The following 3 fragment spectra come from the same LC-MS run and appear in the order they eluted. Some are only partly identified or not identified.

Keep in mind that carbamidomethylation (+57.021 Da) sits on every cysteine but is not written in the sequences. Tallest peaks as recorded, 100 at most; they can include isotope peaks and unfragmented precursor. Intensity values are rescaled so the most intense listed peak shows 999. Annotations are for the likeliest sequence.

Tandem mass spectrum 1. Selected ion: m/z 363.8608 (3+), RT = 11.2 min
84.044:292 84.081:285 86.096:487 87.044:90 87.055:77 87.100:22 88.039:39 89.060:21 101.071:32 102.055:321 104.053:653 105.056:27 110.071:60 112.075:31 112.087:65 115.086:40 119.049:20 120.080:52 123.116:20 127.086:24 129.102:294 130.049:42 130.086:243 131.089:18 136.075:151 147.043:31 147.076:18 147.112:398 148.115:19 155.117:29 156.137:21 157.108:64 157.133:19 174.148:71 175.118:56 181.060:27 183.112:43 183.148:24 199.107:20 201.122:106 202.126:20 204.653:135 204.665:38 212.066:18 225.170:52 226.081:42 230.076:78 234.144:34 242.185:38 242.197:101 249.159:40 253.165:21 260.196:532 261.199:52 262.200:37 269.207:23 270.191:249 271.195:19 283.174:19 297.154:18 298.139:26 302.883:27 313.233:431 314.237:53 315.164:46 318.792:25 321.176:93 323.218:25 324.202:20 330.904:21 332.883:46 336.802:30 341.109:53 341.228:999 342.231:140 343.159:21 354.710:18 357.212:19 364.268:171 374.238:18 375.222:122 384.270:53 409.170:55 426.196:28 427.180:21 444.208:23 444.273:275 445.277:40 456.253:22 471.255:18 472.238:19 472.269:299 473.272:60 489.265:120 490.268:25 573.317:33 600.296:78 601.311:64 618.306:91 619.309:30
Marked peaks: 84.044: imm(E-H2O) | 84.081: imm(K-NH3) | 86.096: imm(L/I) | 87.055: imm(N) | 87.100: imm(L/I) iso1 | 102.055: imm(E) | 104.053: imm(M) | 105.056: imm(M) iso1 | 112.087: imm(R-NH3) | 127.086: b2-NH3++ | 129.102: y1-H2O+ | 130.086: y1-NH3+ | 131.089: y1-NH3+ iso1 | 147.112: y1+ | 148.115: y1+ iso1 | 230.076: NN(deam) internal | 242.185: y2-H2O+ | 242.197: a2+ | 253.165: b2-NH3+ | 260.196: y2+ | 261.199: y2+ iso1 | 270.191: b2+ | 271.195: b2+ iso1 | 313.233: a3+ | 314.237: a3+ iso1 | 323.218: b3-H2O+ | 324.202: b3-NH3+ | 341.228: b3+ | 342.231: b3+ iso1 | 343.159: NN(deam)I internal | 357.212: y3-H2O+ | 375.222: y3+ | 444.273: a4+ | 445.277: a4+ iso1 | 471.255: y4-H2O+ | 472.238: b8++ | 472.269: b4+ | 473.272: b4+ iso1 | 489.265: y4+ | 490.268: y4+ iso1 | 573.317: a5+ | 600.296: y5-H2O+ | 601.311: b5+ | 618.306: y5+ | 619.309: y5+ iso1
Peptide candidates: {"RLAMENN(deam)IK": 0.70, "RLAMEN(deam)NIK": 0.30}

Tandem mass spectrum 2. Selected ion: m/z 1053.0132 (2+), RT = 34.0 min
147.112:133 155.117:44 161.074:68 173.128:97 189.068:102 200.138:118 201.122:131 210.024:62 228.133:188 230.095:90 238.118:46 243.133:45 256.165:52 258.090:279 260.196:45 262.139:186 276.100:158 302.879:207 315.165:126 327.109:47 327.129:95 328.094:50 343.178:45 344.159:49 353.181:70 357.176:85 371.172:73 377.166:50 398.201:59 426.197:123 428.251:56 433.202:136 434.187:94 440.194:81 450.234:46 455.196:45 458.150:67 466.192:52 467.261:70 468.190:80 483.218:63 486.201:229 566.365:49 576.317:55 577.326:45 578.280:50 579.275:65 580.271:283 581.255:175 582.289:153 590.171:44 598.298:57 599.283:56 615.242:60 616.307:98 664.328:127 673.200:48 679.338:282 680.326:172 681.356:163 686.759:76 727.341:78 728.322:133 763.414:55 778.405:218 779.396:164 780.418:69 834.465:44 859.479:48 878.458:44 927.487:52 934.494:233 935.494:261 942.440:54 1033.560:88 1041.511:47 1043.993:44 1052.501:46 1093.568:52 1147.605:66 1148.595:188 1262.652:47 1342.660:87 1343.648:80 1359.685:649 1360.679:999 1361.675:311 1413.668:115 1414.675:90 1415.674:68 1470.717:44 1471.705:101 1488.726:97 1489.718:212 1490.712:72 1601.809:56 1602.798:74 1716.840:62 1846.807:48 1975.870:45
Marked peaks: 147.112: y1+ | 161.074: a2+ | 173.128: SL-CO internal | 189.068: b2+ | 200.138: LN-CO internal | 201.122: SL internal | 228.133: LN internal | 243.133: LE internal | 256.165: VGV internal | 258.090: b3-H2O+ | 262.139: y2+ | 276.100: b3+ | 315.165: SLN internal | 357.176: NLE internal | 371.172: b4-H2O+ | 428.251: SLNL internal | 433.202: y4+ | 486.201: b5-NH3+ | 580.271: y5+ | 598.298: b6-H2O+ | 599.283: b6-NH3+ | 616.307: b6+ | 679.338: y6+ | 727.341: b7-H2O+ | 728.322: b7-NH3+ | 778.405: y7+ | 934.494: y9+ | 935.494: y9+ iso1 | 1033.560: y10+ | 1043.993: p-H2O++ | 1148.595: y11+ | 1342.660: y13-H2O+ | 1360.679: y13+ | 1361.675: y13+ iso1 | 1471.705: y14-H2O+ | 1489.718: y14+ | 1490.712: y14+ iso1 | 1602.798: y15+ | 1716.840: y16+
Peptide candidates: {"GMSLNLEPDN(deam)VGVVVFGNDK": 0.75, "GMSLNLEPDNVGVVVFGNDK with an M+1 precursor": 0.20}

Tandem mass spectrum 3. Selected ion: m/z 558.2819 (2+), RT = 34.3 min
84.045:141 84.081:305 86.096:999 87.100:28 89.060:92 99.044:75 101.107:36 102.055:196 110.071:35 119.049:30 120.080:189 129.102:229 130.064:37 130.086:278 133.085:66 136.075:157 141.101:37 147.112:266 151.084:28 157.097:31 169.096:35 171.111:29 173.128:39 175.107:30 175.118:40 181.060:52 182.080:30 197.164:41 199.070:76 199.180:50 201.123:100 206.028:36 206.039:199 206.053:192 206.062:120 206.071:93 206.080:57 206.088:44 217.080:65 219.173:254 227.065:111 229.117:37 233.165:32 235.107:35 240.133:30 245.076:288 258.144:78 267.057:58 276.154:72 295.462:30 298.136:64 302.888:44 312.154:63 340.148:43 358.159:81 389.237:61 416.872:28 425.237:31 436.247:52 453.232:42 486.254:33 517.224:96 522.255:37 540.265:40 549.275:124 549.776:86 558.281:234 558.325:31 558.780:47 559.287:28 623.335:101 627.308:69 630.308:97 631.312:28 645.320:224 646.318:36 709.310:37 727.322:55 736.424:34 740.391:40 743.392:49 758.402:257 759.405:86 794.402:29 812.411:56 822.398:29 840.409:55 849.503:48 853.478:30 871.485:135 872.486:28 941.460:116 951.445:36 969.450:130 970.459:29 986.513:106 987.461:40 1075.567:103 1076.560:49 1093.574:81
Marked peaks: none made
Peptide candidates: unassigned

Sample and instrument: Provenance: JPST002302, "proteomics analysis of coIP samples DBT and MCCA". The sample material stems from Mus musculus. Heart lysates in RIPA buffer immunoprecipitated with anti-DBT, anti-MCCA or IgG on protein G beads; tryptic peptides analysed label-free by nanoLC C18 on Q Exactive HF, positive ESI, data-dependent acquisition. Sample details: genotype: wild type; treatment: anti-DBT antibody pull-down. Proteolysis: trypsin. Spectra were acquired by HCD fragmentation.